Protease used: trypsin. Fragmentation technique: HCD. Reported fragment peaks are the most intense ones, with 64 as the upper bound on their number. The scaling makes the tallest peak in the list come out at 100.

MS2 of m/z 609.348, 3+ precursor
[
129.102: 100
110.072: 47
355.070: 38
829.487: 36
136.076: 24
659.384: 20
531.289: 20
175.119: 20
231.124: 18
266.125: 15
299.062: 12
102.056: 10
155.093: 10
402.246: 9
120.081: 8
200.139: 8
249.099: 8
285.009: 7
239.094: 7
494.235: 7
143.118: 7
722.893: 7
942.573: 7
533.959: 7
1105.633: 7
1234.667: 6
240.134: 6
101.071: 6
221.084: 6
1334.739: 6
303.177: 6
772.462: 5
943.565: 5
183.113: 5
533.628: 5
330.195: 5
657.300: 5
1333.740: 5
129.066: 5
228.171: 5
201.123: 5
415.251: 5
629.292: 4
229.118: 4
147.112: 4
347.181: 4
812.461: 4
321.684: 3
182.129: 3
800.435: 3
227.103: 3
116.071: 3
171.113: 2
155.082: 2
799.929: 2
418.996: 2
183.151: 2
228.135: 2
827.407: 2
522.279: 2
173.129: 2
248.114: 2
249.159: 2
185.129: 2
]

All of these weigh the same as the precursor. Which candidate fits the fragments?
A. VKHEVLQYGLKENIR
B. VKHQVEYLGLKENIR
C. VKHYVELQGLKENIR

(B)

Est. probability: 99%
Annotated peaks: 101.071 [Q immonium] | 102.056 [E immonium] | 110.072 [H immonium] | 136.076 [Y immonium] | 175.119 [y1] | 228.171 [b2] | 321.684 [y5-NH3^2+] | 330.195 [y5^2+] | 402.246 [y3] | 415.251 [y7^2+] | 494.235 [int HQVE] | 531.289 [y4] | 533.628 [y13^3+] | 533.959 [y13^3+ iso1] | 659.384 [y5] | 722.893 [y12-NH3^2+] | 772.462 [y6] | 799.929 [y13^2+] | 800.435 [y13^2+ iso1] | 812.461 [y7-NH3] | 829.487 [y7] | 942.573 [y8] | 1105.633 [y9] | 1234.667 [y10] | 1333.740 [y11] | 1334.739 [y11 iso1]